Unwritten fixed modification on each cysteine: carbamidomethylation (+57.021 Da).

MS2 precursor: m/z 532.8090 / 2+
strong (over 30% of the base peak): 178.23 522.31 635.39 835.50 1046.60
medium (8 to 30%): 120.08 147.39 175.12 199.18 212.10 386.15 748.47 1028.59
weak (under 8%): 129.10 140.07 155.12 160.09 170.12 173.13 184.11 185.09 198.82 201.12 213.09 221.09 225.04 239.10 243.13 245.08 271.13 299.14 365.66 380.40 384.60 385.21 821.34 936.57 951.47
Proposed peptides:
1. QTSIISFIR, 99%
Elemental formula: C48H81N13O14
Calculated monoisotopic mass: 1063.6026 Da
Mass error: +0.8 ppm
Share of listed intensity explained: 46%
Backbone bonds with an ion: 6 of 8
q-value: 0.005
Precursor neutral mass: 1063.603 Da
Residues whose order the peaks leave open: S6-I8
Fragment matches:
  635.39 y5
  835.50 y7
  522.31 y4
  748.47 y6
  175.12 y1
  120.08 Imm-F
  212.10 b2-H2O
  201.12 internal SI
  936.57 y8
  173.13 internal SI-CO
  213.09 b2-NH3
  299.14 b3-H2O

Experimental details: Species listed for the study: Spodoptera frugiperda and Trichoplusia ni. Conditions of this sample: strain: High Five; material: cells; extract: tryptic peptides, high pH reversed-phase prefractionated; method: MaxQuant Andromeda peak list, HCD FTMS. Proteolysis: trypsin. Fragments with a clear isotope pattern were recalculated as singly charged ions.